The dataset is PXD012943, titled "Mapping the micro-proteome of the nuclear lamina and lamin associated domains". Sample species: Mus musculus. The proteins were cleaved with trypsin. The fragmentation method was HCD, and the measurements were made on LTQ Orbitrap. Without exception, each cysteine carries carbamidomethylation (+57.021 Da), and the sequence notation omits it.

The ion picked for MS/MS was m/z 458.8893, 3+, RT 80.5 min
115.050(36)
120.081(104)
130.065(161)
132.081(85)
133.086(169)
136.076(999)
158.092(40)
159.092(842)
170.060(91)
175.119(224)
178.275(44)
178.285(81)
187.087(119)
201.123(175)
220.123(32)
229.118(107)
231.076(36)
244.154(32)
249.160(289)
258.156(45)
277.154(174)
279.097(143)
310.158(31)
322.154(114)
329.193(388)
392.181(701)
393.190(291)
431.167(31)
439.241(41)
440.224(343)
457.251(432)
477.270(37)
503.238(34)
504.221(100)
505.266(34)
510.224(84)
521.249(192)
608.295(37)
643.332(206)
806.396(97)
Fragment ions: 175.119 [y(1)+], 322.154 [y(2)+], 393.190 [y(3)+], 521.249 [y(4)+], 277.154 [b(2)+], 392.181 [b(3)+], 505.266 [b(4)+], 158.092 [y(1)-NH3+], 258.156 [y(2)-CH4SO+], 329.193 [y(3)-CH4SO+], 457.251 [y(4)-CH4SO+], 503.238 [y(4)-H2O+], 504.221 [y(4)-NH3+], 643.332 [y(5)-CH4SO+], 806.396 [y(6)-CH4SO+], 249.160 [a(2)+], 477.270 [a(4)+], 201.123 [int DL-CO], 229.118 [int DL], 279.097 [int YD], 136.076 [imm. Y], 159.092 [imm. W]
Likeliest peptide: LYDLYWQAM[Oxidation]R
ID confidence: 99%
Modified residues: oxidation on M9
Chemical formula: C64H91N15O17S
Calculated mass: 1373.6438 Da
Error: +1.6 ppm
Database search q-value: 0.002
Species: Mus musculus
Observed mass: 1373.646 Da
Order not shown by the fragments: L1-Y2, Y5-W6